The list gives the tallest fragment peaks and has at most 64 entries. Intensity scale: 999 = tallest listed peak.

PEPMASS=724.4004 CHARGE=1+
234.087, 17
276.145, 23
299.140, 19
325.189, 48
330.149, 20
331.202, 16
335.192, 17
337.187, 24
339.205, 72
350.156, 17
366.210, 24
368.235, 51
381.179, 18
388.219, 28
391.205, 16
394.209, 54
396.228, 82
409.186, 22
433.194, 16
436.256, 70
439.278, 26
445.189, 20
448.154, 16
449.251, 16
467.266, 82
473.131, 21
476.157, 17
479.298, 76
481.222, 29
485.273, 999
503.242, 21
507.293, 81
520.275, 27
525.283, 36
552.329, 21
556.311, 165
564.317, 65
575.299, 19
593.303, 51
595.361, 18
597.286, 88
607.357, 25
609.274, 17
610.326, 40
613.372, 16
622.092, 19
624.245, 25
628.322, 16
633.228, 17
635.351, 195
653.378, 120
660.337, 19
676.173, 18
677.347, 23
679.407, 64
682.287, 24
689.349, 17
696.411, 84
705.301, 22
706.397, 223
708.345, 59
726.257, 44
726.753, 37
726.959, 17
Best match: APAPGLGAA
ID confidence: 0.80
Close rivals: APAPGQAL (0.15)
Identified fragments for the first candidate: {"y4": 331.202, "y5": 388.219, "y6": 485.273, "y7": 556.311, "b4": 337.187, "b5": 394.209, "b6": 507.293, "b7": 564.317, "b8": 635.351, "a5": 366.210, "a6": 479.298, "a8": 607.357, "prec-H2O": 706.397, "int PGLG": 325.189, "int APGL": 339.205, "int PGLGA": 396.228, "int PAPGL": 436.256}

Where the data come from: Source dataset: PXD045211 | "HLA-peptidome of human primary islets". The analysed material came from Homo sapiens. Experimental condition: material: pancreatic islets; clinical group: non-diabetic donor; treatment: none (untreated); extract: HLA class I-bound peptides (W6/32 immunoprecipitation). Prep note: protease digestion skipped. Instrument for these spectra: timsTOF SCP.